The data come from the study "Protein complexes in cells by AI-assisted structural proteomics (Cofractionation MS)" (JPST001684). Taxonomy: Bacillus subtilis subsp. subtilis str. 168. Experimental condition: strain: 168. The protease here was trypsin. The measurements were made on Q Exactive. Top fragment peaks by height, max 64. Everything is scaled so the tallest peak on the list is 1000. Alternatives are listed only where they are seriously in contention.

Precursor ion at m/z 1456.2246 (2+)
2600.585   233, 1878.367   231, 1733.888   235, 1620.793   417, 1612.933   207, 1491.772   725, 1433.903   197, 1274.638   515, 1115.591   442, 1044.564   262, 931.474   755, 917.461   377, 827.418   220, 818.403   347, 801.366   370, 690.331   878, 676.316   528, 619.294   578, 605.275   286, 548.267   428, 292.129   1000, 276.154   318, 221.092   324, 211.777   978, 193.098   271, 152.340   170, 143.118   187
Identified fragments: 276.15 [y2 +EK] | 548.27 [y4 +E(+14.02)E] | 619.29 [y5 +A] | 690.33 [y6 +A] | 818.40 [y7 +Q] | 931.47 [y8 +L] | 1044.56 [y9 +I] | 1115.59 [y10 +A] | 1491.77 [y13 +FTQ] | 1620.79 [y14 +E] | 1733.89 [y15 +L] | 221.09 [b2 +GY] | 292.13 [b3 +A] | 801.37 [y7-NH3] | 1274.64 [b12-NH3] | 193.10 [a2]
Top candidate: GYAVGQFNLNNLEFTQAILQAAE(+14.02)EEK (low, 40%) or GYAVGQFNLNNLEFTQAILQAAEE(+14.02)EK (low, 40%) or other (very low, 20%)
Protein match: Probable fructose-bisphosphate aldolase (fbaA, P13243)
Precursor neutral mass: 2910.435 Da